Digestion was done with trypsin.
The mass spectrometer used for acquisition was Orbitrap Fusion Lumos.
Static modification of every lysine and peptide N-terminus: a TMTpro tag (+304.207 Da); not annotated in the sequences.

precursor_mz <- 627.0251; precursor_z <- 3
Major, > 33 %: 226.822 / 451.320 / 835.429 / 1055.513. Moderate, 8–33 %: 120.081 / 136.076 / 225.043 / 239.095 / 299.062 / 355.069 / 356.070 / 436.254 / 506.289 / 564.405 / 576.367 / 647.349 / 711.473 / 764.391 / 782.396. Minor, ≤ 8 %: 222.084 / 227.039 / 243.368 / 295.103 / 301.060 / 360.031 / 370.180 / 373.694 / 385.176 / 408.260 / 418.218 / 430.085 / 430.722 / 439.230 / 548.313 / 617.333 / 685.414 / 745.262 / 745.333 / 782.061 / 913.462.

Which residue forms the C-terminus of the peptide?
Lysine, written K.

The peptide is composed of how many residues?
Peptide length = 11 residues.

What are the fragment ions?
| m/z | ion |
|---|---|
| 451.320 | y1 |
| 564.405 | y2 |
| 711.473 | y3 |
| 548.313 | b2 |
| 764.391 | b4 |
| 835.429 | b5 |
| 1055.513 | b7 |
| 617.333 | b3-H2O |
| 120.081 | Imm-F |
| 136.076 | Imm-Y |

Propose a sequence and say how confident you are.
GWSEAYGLFLK
Assignment confidence: very strong, 99%
Could also be: nothing close